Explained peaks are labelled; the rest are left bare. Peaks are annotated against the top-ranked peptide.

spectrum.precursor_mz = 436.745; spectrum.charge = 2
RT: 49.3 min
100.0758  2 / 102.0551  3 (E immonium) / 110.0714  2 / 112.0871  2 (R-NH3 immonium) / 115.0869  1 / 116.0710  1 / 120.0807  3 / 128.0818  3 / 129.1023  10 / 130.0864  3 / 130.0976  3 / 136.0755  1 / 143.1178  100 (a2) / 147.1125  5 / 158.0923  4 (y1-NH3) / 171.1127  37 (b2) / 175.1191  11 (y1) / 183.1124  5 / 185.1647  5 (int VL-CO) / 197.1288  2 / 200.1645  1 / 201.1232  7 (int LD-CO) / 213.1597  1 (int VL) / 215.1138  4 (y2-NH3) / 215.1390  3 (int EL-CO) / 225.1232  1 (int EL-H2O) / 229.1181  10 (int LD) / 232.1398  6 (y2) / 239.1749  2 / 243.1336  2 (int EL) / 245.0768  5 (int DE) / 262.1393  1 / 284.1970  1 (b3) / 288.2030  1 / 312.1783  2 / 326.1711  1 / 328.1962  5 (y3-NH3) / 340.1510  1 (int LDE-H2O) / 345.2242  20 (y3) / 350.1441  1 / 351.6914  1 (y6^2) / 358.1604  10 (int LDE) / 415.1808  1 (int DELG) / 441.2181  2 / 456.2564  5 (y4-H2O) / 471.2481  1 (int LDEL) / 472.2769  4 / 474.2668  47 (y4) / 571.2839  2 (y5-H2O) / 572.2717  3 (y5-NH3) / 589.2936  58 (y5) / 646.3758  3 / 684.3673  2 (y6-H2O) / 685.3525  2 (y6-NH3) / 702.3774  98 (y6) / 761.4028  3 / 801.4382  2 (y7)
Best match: AVLDELGR (99%)
Mods: none | Molecular formula: C37H65N11O13 | Share of listed intensity explained: 88% | Backbone bonds with an ion: 7 of 7 | From protein: Endoribonuclease YbeY (YBEY, P58557) | Protein positions: 143-150

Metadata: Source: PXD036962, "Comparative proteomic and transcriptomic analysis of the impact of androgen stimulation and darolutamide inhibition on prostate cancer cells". Organism: Homo sapiens. Experimental condition: strain: VCaP; material: prostate cancer cell line. The digest was prepared with trypsin. Data were collected with HCD fragmentation on Q Exactive Plus.